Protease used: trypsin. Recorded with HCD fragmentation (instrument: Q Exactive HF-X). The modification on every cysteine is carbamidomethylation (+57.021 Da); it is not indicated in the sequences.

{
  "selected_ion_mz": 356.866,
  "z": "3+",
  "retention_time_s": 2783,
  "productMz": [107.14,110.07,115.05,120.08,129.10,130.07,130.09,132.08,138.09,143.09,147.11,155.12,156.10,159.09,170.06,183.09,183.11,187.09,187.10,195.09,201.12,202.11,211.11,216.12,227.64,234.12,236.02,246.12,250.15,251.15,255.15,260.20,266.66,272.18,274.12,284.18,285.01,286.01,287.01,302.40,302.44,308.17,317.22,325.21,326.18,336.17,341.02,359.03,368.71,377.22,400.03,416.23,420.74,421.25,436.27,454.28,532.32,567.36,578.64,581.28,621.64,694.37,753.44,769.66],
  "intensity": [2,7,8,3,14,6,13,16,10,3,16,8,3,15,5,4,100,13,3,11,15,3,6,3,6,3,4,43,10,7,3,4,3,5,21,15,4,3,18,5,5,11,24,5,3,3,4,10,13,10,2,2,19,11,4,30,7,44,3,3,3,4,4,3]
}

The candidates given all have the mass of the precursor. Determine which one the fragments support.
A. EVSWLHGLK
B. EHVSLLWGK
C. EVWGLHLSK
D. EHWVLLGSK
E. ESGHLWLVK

Best fit: A
A count of matched b and y ions gives 10 for A, 1 for B, 2 for C, 1 for D and 1 for E.

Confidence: almost certain
Explained peaks: 110.07 -> immonium H; 129.10 -> y1-H2O; 130.09 -> y1-NH3; 147.11 -> y1; 159.09 -> immonium W; 201.12 -> a2; 211.11 -> b2-H2O; 227.64 -> y4²⁺; 260.20 -> y2; 284.18 -> y5²⁺; 308.17 -> internal LHG; 317.22 -> y3; 368.71 -> y6-NH3²⁺; 377.22 -> y6²⁺; 420.74 -> y7²⁺; 436.27 -> y4-H2O; 454.28 -> y4; 567.36 -> y5; 753.44 -> y6